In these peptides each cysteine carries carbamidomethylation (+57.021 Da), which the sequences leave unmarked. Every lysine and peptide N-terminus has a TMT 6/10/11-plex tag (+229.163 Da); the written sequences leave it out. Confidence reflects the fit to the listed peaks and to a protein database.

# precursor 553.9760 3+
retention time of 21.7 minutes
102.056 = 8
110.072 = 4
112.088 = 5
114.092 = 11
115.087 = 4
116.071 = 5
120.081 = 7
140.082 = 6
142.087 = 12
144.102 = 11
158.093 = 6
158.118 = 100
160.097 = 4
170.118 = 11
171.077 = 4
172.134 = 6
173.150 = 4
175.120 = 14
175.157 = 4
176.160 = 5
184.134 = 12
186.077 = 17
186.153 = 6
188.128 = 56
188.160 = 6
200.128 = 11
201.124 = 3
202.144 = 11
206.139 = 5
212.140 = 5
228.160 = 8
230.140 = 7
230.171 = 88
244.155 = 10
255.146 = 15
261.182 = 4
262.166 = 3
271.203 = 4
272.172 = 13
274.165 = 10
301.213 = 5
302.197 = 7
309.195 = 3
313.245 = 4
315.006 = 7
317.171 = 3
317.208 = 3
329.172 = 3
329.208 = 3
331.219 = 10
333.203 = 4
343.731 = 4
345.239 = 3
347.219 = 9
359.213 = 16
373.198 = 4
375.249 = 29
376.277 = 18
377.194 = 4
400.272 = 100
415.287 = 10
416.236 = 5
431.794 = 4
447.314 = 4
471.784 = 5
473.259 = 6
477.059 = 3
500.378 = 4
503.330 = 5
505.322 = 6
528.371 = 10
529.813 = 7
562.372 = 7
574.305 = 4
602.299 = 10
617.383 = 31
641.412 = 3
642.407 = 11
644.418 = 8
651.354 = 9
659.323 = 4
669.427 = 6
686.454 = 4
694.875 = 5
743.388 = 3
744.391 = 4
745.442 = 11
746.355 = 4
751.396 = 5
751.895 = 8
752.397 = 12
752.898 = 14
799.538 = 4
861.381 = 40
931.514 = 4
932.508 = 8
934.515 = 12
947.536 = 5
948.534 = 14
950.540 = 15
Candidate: EGGEGSDLGKPR, probability 0.99
Modified residues: only the fixed ones; Error: +4.1 ppm; Protein match: Centrosomal protein of 131 kDa (Cep131, Q62036); Protein's organism: Mus musculus; Observed mass: 1658.906 Da
Matched peaks: 400.272 [y5++], 230.171 [whole tag], 861.381 [b7], 359.213 [b1], 255.146 [y2-NH3], 175.120 [y1], 272.172 [y2], 331.219 [a1], 528.371 [internal LGK], 602.299 [b4], 651.354 [y11++], 102.056 [imm(E)], 529.813 [y8++], 158.093 [y1-NH3], 669.427 [y4-NH3], 473.259 [b3], 416.236 [b2], 112.088 [imm(R-NH3)], 694.875 [b10++], 659.323 [b5], 343.731 [y4++], 574.305 [a4], 746.355 [b6], 686.454 [y4], 799.538 [y5]

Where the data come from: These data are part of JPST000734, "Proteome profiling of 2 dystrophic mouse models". The origin of the sample is Mus musculus. Sample conditions: strain: C57BL/6 background; material: tibialis anterior muscle; health: mixed: healthy and Duchenne muscular dystrophy models; time: 16 weeks of age; multiplexed genotypes: wild type, mdx, mdx52 (3 mice each); fraction: IEF fraction 54. Proteolysis was carried out with trypsin. Instrument: Q Exactive; fragmentation: HCD.